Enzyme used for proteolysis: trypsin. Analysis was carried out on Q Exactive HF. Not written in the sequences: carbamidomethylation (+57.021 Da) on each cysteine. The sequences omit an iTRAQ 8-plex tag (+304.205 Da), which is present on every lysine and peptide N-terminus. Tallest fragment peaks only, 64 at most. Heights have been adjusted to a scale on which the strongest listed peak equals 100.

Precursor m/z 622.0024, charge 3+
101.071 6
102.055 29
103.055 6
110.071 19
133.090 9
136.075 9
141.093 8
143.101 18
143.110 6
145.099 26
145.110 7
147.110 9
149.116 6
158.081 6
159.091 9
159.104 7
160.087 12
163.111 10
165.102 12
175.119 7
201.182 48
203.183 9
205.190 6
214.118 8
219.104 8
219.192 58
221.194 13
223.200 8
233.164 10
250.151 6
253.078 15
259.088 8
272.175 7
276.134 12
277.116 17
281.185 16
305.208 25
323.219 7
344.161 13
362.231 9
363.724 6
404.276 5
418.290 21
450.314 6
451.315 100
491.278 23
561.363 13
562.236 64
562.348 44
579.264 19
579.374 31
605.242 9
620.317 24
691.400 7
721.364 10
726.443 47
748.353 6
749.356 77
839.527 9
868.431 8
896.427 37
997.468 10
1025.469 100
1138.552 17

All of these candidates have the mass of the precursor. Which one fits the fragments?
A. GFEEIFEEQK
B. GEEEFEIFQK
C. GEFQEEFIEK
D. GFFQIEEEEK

The peptide is GEEEFEIFQK (B). Ion matches (b and y): 3 for A, 12 for B, 3 for C and 2 for D.

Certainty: near certain, 99%
Labelled peaks:
* 101.071 = imm(Q)
* 102.055 = imm(E)
* 276.134 = int(FQ)
* 277.116 = int(EF)
* 362.231 = b1
* 363.724 = y3^2
* 451.315 = y1
* 491.278 = b2
* 561.363 = y2-18
* 562.348 = y2-17
* 579.374 = y2
* 620.317 = b3
* 721.364 = a4
* 726.443 = y3
* 749.356 = b4
* 839.527 = y4
* 868.431 = a5
* 896.427 = b5
* 997.468 = a6
* 1025.469 = b6
* 1138.552 = b7